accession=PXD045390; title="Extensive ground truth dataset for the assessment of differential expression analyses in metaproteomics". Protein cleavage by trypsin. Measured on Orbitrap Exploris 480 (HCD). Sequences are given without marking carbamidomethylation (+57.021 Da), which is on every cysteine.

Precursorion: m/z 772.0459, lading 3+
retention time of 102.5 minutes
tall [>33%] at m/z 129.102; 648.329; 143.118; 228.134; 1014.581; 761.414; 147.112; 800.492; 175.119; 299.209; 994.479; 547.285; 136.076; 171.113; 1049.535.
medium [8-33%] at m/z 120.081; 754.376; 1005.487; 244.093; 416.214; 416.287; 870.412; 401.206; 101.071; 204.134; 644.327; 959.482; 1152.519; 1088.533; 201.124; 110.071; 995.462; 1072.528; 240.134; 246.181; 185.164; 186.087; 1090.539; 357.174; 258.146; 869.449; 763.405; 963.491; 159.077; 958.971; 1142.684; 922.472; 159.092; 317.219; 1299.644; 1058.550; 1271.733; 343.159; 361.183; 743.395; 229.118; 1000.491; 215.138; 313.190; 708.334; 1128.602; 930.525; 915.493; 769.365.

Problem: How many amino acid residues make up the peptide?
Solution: Its length is 22 residues.

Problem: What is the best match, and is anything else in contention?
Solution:
  GLGVAEVSHQAIM[Oxidation]DELTSVADR - high

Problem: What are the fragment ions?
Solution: 175.119 [y_1 +R], 361.183 [y_3 +AD], 547.285 [y_5 +SV], 648.329 [y_6 +T], 761.414 [y_7 +L], 1005.487 [y_9 +DE], 1152.519 [y_10 +M[Oxidation]], 994.479 [y_18^2+], 1072.528 [y_20^2+ +GV], 171.113 [b_2 +GL], 228.134 [b_3 +G], 1049.535 [b_11], 743.395 [y_7-18], 143.118 [a_2], 240.134 [int(SVA-18)], 258.146 [int(SVA)], 357.174 [int(GVAE)], 101.071 [imm. Q], 110.071 [imm. H]

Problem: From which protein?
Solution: Adenylosuccinate synthetase (purA, Q1MCS2, Rhizobium johnstonii), residues 177 to 198; number of other genes with the same peptide: 1.